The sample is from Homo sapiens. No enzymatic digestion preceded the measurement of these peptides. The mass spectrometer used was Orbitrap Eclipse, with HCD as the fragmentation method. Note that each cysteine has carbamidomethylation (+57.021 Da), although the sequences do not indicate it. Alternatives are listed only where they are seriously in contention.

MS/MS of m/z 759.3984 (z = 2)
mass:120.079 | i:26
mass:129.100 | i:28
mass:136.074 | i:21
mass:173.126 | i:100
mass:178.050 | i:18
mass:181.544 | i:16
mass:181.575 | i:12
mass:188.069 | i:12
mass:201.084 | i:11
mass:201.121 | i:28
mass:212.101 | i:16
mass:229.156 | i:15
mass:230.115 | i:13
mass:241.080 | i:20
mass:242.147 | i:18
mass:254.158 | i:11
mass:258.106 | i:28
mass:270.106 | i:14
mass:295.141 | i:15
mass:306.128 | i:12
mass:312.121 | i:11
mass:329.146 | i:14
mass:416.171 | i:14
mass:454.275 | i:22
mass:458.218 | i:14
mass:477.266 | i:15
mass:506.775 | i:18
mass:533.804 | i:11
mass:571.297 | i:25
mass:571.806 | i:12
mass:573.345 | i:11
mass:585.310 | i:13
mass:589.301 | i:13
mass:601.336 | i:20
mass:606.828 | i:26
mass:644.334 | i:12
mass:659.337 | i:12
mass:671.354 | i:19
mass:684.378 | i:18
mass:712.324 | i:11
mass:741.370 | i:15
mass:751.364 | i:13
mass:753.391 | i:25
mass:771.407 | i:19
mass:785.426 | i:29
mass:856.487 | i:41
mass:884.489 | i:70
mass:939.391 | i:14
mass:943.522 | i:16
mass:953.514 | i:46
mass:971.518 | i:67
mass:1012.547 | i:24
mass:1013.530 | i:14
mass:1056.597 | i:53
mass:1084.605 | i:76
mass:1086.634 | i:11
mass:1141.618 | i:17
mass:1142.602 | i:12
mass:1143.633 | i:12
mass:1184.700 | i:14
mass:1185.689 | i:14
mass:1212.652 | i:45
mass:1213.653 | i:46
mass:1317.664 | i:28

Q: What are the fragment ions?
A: 173.126: a(2), 1084.605: b(10), 884.489: b(8), 971.518: b(9), 953.514: b(9)-H2O, 1213.653: b(11)+i, 1212.652: b(11), 785.426: b(7), 258.106: internal QE, 201.121: b(2), 1317.664: y(12), 120.079: immonium F, 606.828: b(11)(2+), 454.275: b(4), 601.336: b(5), 671.354: b(12)(2+), 684.378: internal PRFPSV, 242.147: internal LQ, 943.522: a(9), 458.218: internal SLQE, 416.171: y(4)-H2O, 585.310: internal PRFPS, 659.337: y(12)(2+), 306.128: y(3), 254.158: internal PR, 573.345: a(5), 201.084: internal EA, 533.804: b(10)-H2O(2+)

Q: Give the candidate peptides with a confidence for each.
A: SLPRFPSVSLQEAS 0.99

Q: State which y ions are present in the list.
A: y3 and y12.